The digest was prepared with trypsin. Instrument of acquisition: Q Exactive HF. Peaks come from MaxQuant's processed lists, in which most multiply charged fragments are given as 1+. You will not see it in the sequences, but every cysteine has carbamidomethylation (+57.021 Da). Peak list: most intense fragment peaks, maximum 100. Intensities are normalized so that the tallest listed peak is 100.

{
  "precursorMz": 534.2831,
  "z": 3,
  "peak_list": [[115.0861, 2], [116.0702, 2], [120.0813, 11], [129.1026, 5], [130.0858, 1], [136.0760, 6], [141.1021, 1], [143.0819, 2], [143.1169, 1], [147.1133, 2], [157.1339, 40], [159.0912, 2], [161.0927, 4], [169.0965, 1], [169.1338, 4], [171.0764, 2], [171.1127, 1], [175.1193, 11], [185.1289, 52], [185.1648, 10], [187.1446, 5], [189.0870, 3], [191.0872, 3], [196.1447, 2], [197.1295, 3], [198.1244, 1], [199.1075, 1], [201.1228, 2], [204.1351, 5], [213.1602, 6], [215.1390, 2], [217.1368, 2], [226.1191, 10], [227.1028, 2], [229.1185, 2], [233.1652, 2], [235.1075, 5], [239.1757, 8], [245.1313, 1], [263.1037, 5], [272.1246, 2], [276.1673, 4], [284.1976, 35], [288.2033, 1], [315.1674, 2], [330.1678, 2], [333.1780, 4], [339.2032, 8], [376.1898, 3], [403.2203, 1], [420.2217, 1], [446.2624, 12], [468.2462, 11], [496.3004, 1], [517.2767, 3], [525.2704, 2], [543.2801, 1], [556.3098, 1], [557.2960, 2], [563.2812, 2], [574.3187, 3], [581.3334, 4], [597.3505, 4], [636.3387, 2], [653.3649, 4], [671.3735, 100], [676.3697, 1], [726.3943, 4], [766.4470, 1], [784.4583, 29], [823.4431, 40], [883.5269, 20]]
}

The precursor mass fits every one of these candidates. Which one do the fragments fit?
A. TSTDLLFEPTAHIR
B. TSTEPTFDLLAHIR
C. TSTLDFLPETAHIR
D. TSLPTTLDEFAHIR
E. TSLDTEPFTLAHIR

Best fit: C
Matched b and y fragment ions: 6 for A, 4 for B, 8 for C, 4 for D and 4 for E.

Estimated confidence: 99%
Peak annotations: 120.0813 -> imm(F); 161.0927 -> a2+; 171.0764 -> b2-H2O+; 175.1193 -> y1+; 189.0870 -> b2+; 272.1246 -> b3-H2O+; 288.2033 -> y2+; 403.2203 -> b4+; 496.3004 -> y4+; 597.3505 -> y5+; 726.3943 -> y6+; 823.4431 -> y7+